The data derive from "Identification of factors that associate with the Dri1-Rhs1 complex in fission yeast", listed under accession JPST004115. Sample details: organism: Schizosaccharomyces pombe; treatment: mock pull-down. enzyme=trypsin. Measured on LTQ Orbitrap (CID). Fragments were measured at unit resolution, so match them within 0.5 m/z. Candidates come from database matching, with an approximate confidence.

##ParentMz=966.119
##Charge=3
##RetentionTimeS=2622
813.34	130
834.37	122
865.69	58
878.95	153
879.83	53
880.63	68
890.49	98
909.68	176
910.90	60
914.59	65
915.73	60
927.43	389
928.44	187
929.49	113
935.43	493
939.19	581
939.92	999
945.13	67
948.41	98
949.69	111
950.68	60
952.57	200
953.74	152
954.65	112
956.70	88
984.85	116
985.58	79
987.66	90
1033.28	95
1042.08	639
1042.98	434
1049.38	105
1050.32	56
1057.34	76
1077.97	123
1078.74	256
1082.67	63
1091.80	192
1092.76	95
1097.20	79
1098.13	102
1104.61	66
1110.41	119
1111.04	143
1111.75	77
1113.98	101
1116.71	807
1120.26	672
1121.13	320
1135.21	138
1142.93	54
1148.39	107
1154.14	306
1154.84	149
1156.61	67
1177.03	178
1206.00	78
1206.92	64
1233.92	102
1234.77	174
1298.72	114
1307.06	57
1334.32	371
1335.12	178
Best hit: VEAEDLGIYYC[Carbamidomethyl]FQGSHVPYTFGGGTK isolated at M+1
Confidence: 45%
Other candidates: VEAEDLGIYYC[Carbamidomethyl]FQ[Deamidated]GSHVPYTFGGGTK [35%]
The 1 Da shift has two readings: isotope or deamidation.
Peak identities for the first candidate:
| m/z | ion |
|---|---|
| 813.34 | y8-NH3 |
| 927.43 | y9 |
| 928.44 | y9 M+1 |
| 935.43 | b16^2+ |
| 984.85 | b17^2+ |
| 1091.80 | y19^2+ |
| 1120.26 | y20^2+ |
| 1298.72 | y23^2+ |
| 1334.32 | y24^2+ |